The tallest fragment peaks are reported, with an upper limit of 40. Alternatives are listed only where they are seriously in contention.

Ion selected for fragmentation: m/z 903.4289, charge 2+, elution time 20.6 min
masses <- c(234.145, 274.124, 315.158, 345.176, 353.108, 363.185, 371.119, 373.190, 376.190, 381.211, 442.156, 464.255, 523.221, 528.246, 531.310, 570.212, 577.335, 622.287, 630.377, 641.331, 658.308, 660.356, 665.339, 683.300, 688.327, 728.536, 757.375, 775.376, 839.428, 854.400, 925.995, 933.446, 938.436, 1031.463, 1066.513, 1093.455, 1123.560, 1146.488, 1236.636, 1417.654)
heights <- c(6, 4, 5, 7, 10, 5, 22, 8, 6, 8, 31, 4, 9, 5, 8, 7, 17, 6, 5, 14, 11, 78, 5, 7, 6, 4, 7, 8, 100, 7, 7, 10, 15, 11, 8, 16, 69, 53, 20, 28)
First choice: AN[Ammonia-loss]SDAQLGKYDPSIESK
Posterior probability: 0.70
Identified fragments:
- 234.145: y2 +SK
- 363.185: y3 +E
- 660.356: y6 +PSI
- 775.376: y7 +D
- 938.436: y8 +Y
- 1123.560: y10 +GK
- 1236.636: y11 +L
- 371.119: b4
- 442.156: b5 +A
- 570.212: b6 +Q
- 683.300: b7 +L
- 1031.463: b10 +GKY
- 1146.488: b11 +D
- 622.287: b12^2+ +P
- 345.176: y3-H2O
- 757.375: y7-H2O
- 353.108: b4-H2O

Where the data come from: The analysed material came from Polytomella sp. SAG 198.80. Recorded for this sample: strain: SAG 198.80; material: cells; medium: HAP medium with acetate (1 gC/L); time: exponential growth phase. Protease for the digest: trypsin. Data acquired on Q Exactive HF.